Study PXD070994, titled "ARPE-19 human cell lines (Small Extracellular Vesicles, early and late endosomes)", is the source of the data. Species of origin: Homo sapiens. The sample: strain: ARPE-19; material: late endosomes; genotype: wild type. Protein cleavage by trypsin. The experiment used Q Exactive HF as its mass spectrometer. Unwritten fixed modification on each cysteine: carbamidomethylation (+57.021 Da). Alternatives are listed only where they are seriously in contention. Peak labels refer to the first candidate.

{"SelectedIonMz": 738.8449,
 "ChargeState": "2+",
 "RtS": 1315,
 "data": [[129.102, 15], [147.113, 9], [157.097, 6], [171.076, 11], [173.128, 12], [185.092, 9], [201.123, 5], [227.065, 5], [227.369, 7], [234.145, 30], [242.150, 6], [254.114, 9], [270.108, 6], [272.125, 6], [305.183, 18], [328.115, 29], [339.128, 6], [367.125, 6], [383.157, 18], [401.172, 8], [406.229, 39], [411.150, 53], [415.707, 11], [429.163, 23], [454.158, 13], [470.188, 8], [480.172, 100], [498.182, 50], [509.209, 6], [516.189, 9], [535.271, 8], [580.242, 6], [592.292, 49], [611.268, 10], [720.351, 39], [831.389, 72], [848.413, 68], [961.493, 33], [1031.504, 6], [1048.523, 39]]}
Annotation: y1 +K (147.113); y2 +S (234.145); y3 +A (305.183); y4 +T (406.229); y5 +E (535.271); y6 +G (592.292); y7 +Q (720.351); y8 +Q (848.413); y9 +I (961.493); y10 +S (1048.523); b2 +(-17.03)-QD (227.065); b3 +T (328.115); b4 +T (429.163); b5 +S (516.189); y1-H2O (129.102); y8-NH3 (831.389); y8-H2O++ (415.707); y10-NH3 (1031.504); b4-H2O (411.150); b5-H2O (498.182); b6-H2O (611.268); int SI-CO (173.128); int SI (201.123); int IQ (242.150)
Ranked matches:
- (-17.03)-QDTTSIQQGETASK	0.99
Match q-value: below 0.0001
Protein match: CMP-sialic acid transporter (SLC35A1, P78382)
Position in protein: 318-331
Taxon: Homo sapiens
Neutral mass: 1475.675 Da